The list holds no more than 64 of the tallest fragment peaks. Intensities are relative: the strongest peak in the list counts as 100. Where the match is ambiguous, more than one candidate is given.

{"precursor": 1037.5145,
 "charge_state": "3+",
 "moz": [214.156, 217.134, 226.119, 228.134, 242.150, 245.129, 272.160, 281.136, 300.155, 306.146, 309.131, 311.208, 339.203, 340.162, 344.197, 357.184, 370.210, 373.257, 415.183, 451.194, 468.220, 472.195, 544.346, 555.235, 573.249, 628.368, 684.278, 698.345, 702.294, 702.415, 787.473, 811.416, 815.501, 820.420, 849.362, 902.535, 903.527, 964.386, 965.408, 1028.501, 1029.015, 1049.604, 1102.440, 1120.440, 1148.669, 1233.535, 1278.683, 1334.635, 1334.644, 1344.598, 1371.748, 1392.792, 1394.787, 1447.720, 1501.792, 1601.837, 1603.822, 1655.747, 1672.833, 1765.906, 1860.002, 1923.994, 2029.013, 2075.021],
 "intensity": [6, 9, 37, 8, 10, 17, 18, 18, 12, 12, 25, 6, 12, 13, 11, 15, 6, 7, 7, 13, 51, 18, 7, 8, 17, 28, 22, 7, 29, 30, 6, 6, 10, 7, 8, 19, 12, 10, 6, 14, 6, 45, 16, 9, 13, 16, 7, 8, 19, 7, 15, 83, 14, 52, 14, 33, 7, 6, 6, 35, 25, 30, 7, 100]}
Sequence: [+57.0215]-LEDGTEFDSSLPQNQPFVFSLGTGQVIK
Confidence: likely
Measured neutral mass: 3109.522 Da
Peak identities: y13+ 1392.792, int PQNQ 468.220, y10+ 1049.604, y7+ 702.415, b6+ 702.294, y6-NH3+ 628.368, y17+ 1860.002, b6-H2O+ 684.278, y9+ 902.535, a2+ 272.160, b5+ 573.249, b11-H2O+ 1233.535, y11+ 1148.669, int PQN 340.162, b2+ 300.155, int LPQ 339.203, int PFV 344.197, b8+ 964.386, y8+ 815.501, b10-H2O+ 1120.440, b5-H2O+ 555.235, b7+ 849.362, b3+ 415.183, y5+ 544.346

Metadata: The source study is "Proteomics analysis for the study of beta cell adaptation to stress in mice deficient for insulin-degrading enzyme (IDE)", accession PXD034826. The biological material was derived from Mus musculus. Sample details: strain: NOD; material: pancreatic islets. Proteolytic enzyme: trypsin. Measured on timsTOF. Charge deconvolution was applied to those fragments whose charge was readable.